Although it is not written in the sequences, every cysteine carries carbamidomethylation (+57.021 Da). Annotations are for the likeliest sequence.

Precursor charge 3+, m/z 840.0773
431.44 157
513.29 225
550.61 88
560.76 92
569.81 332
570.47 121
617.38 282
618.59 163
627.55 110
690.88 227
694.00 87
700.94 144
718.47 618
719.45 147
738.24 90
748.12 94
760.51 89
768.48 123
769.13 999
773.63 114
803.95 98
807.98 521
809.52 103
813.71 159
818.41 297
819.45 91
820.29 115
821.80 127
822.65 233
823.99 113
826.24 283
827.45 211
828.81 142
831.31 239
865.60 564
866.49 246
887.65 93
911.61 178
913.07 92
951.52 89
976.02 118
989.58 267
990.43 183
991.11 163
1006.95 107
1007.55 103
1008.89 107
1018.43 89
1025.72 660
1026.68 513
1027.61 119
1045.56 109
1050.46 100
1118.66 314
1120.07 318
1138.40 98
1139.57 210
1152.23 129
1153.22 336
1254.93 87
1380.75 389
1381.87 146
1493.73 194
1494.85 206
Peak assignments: 431.44 is y3; 617.38 is y5; 718.47 is y6; 865.60 is y7; 1025.72 is y8; 569.81 is y9^2+; 627.55 is y10^2+; 700.94 is y11^2+; 989.58 is b10; 1118.66 is b11; 1380.75 is b13; 690.88 is b13^2+; 1493.73 is b14; 951.52 is b17^2+; 1007.55 is y8-H2O; 809.52 is b9-NH3; 513.29 is y8^2+ or y4-NH3; 719.45 is y6 isotope; 866.49 is y7 isotope; 990.43 is b10 isotope; 1026.68 is y8 isotope; 1381.87 is b13 isotope; 1494.85 is b14 isotope
Putative peptide: GGQALRDAGYEFDICFTSVQKR
Chance of being right: 0.99
Lower-ranked matches: none close
Modifications: only the fixed ones | Elemental formula: C109H168N32O35S | Calculated monoisotopic mass: 2517.2071 Da | Error: +1.2 ppm | Matched intensity: 47% | Bonds covered: 9 of 21 | Protein match: Phosphoglycerate mutase 1 (Pgam1, Q9DBJ1) | Protein positions: 41-62 | Taxon: Mus musculus | Order not shown by the fragments: G1-Y10, S18-V19, Q20-R22

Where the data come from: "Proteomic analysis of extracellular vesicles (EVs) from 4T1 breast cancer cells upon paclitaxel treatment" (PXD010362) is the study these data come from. Sample species: Mus musculus. Recorded for this sample: strain: 4T1; material: extracellular vesicles; treatment: paclitaxel; time: 72 h; medium: EV-depleted medium with 5% FBS. These spectra were measured on LTQ Orbitrap Elite. The fragment scans are low resolution (about ±0.5 m/z).